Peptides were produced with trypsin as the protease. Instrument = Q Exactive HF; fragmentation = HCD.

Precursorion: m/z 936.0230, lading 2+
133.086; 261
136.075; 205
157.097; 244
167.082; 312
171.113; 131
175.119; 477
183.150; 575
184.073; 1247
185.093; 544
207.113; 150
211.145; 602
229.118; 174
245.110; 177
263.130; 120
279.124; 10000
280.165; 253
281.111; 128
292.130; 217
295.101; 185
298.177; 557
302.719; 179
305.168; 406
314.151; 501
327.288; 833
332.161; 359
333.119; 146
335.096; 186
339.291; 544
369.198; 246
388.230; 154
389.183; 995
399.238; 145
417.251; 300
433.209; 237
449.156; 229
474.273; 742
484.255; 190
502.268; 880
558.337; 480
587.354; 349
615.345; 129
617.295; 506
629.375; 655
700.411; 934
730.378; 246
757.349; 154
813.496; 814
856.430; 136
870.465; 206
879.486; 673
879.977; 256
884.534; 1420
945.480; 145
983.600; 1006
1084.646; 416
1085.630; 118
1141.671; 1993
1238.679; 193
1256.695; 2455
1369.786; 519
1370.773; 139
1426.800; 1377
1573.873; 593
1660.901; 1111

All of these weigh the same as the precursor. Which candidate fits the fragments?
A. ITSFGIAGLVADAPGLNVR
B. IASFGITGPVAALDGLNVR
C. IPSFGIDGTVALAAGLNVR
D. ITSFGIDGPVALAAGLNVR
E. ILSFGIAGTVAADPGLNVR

C. Matched b and y ions stand at 4 for A, 4 for B, 21 for C, 9 for D and 4 for E.

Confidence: very strong, 99%
Assignments:
- 175.119: y1
- 388.230: y3
- 558.337: y5
- 629.375: y6
- 700.411: y7
- 813.496: y8
- 884.534: y9
- 983.600: y10
- 1084.646: y11
- 1141.671: y12
- 1256.695: y13
- 1369.786: y14
- 1426.800: y15
- 1573.873: y16
- 1660.901: y17
- 879.486: y18(2+)
- 211.145: b2
- 298.177: b3
- 502.268: b5
- 615.345: b6
- 730.378: b7
- 1238.679: y13-H2O
- 280.165: b3-H2O
- 484.255: b5-H2O
- 183.150: a2
- 474.273: a5
- 587.354: a6
- 157.097: int(PS-CO)
- 167.082: int(PS-H2O)
- 171.113: int(GI)
- 185.093: int(PS)
- 229.118: int(ID)
- 292.130: int(SFG)
- 314.151: int(PSF-H2O)
- 332.161: int(PSF)
- 389.183: int(PSFG)
- 433.209: int(FGID)
- 617.295: int(PSFGID)